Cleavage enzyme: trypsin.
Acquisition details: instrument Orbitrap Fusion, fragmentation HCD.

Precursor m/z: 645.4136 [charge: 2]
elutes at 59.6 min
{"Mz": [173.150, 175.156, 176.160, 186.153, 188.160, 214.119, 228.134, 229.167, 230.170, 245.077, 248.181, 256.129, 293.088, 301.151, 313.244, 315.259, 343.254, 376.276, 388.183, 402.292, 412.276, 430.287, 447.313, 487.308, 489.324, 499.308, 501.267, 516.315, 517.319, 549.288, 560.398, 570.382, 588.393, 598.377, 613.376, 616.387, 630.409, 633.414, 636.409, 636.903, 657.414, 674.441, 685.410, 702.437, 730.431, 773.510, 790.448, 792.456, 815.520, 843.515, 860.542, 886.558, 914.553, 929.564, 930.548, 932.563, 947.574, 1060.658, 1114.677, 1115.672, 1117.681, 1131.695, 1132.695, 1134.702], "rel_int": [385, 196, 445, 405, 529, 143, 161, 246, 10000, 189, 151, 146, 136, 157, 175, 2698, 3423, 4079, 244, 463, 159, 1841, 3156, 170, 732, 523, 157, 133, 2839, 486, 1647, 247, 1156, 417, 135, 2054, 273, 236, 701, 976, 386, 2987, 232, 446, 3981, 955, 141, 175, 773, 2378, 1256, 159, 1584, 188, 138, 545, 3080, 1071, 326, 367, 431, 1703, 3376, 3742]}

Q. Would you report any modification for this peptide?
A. Reportable modification: yes; a TMT 6/10/11-plex tag on the N-terminus and a TMT 6/10/11-plex tag on K8.

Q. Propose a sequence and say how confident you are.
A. [TMT6plex]-LSSVNLAK[TMT6plex]
Match probability: 0.99

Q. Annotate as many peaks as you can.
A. 214.119 (internal-VN); 228.134 (internal-NL); 230.170 (intact tag); 301.151 (internal-SVN); 315.259 (a1); 343.254 (b1); 376.276 (y1); 388.183 (internal-SSVN); 402.292 (a2); 412.276 (b2-H2O); 430.287 (b2); 447.313 (y2); 489.324 (a3); 499.308 (b3-H2O); 517.319 (b3); 560.398 (y3); 588.393 (a4); 598.377 (b4-H2O); 616.387 (b4); 636.409 (precursor-H2O(2+)); 636.903 (precursor-NH3(2+)); 657.414 (y4-NH3); 674.441 (y4); 702.437 (a5); 730.431 (b5); 773.510 (y5); 815.520 (a6); 843.515 (b6); 860.542 (y6); 886.558 (a7); 914.553 (b7); 929.564 (y7-H2O); 930.548 (y7-NH3); 947.574 (y7)

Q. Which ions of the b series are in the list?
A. b1, b2, b3, b4, b5, b6 and b7.